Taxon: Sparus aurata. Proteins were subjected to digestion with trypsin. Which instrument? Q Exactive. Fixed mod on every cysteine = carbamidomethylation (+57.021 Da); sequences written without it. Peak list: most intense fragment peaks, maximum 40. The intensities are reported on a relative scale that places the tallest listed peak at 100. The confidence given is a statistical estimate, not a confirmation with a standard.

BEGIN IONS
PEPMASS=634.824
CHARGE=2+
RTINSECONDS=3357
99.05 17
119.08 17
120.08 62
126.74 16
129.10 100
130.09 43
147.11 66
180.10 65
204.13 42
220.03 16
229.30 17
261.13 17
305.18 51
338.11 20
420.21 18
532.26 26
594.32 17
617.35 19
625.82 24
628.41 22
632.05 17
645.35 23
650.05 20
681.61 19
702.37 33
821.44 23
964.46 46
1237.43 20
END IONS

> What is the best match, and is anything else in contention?
1. RGFGNIGFDTGK (99%)

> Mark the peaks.
120.08 → F immonium
129.10 → y(1)-H2O
130.09 → y(1)-NH3
147.11 → y(1)
204.13 → y(2)
305.18 → y(3)
420.21 → y(4)
532.26 → b(5)
617.35 → a(6)
625.82 → precursor-H2O++
645.35 → b(6)
702.37 → b(7)
964.46 → b(9)

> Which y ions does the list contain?
y1, y2, y3 and y4.